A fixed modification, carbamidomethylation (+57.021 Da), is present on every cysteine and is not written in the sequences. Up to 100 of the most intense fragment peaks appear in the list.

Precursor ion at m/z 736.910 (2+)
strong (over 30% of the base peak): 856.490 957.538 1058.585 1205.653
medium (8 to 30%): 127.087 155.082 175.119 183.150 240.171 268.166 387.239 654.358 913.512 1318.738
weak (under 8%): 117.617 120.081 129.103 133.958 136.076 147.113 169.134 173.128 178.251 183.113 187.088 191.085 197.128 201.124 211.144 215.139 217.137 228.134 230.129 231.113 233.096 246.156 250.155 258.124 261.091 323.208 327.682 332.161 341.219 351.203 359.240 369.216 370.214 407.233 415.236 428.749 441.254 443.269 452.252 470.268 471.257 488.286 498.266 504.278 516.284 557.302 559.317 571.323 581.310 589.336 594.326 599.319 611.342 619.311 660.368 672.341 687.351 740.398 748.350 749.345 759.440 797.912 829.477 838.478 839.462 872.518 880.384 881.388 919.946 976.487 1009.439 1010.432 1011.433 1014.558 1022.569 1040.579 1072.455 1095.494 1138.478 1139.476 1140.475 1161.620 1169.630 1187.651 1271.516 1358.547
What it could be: {"GPIFTTPVTAELAR": "99%"}
Mods: none
Intensity explained: 69%
Bonds covered: 12 of 13
Organism: Moorella thermoacetica
Measured neutral mass: 1471.805 Da
Assigned peaks:
m/z 120.081: Imm-F
m/z 127.087: a2
m/z 155.082: b2
m/z 169.134: internal PV-CO
m/z 173.128: internal VT-CO
m/z 175.119: y1
m/z 183.113: internal VT-H2O
m/z 183.150: internal PI-CO
m/z 197.128: internal PV
m/z 201.124: internal VT
m/z 211.144: internal PI
m/z 240.171: a3
m/z 246.156: y2
m/z 250.155: b3-H2O
m/z 268.166: b3
m/z 359.240: y3
m/z 369.216: internal PVTA
m/z 387.239: a4
m/z 415.236: b4
m/z 428.749: y8^2
m/z 471.257: y4-NH3
m/z 488.286: y4
m/z 516.284: b5
m/z 559.317: y5
m/z 594.326: y11-H2O^2
m/z 599.319: b6-H2O
m/z 611.342: internal PVTAEL
m/z 660.368: y6
m/z 759.440: y7
m/z 838.478: y8-H2O
m/z 839.462: y8-NH3
m/z 856.490: y8
m/z 957.538: y9
m/z 1040.579: y10-H2O
m/z 1058.585: y10
m/z 1187.651: y11-H2O
m/z 1205.653: y11
m/z 1318.738: y12

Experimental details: The sample derives from Moorella thermoacetica ATCC 39073. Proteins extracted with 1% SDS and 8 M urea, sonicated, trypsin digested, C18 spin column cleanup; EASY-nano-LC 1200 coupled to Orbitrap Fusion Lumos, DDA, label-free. Recorded for this sample: strain: ATCC 39073. Protease for the digest: trypsin. Setup: Orbitrap Fusion Lumos, HCD.